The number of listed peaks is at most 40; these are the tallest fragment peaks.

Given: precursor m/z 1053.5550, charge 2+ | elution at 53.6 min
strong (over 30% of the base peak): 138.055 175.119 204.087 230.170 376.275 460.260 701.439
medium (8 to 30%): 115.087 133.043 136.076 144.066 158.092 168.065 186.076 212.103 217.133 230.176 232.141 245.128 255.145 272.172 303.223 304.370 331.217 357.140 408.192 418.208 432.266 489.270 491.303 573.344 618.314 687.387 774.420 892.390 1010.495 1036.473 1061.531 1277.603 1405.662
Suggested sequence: [TMT6plex]-TELNSSAESEQPLDK[TMT6plex] 0.99
Mods: a TMT 6/10/11-plex tag on the N-terminus and a TMT 6/10/11-plex tag on K15 | Chemical formula: C83[13C]8H150N20[15N]2O34 | Theoretical neutral mass: 2105.0894 Da | Precursor error: +2.9 ppm | Matched intensity: 38% | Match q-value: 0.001 | Source protein: PAX3- and PAX7-binding protein 1 (PAXBP1, Q9Y5B6) | Protein's organism: Homo sapiens | Precursor neutral mass: 2105.095 Da | Order not shown by the fragments: S6-E8, S9-E10, P12-L13
Annotation:
230.170 intact tag
303.223 a1
331.217 b1
376.275 y1
432.266 a2
460.260 b2
491.303 y2
573.344 b3
687.387 b4
701.439 y4
774.420 b5
1061.531 b8
1277.603 b10
1405.662 b11

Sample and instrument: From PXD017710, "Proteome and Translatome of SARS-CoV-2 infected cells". The sample was obtained from Homo sapiens. Recorded for this sample: run type: fraction series; material: cells; fraction: 1. Digestion enzyme: trypsin. The mass spectrometer used was Q Exactive HF, with HCD as the fragmentation method.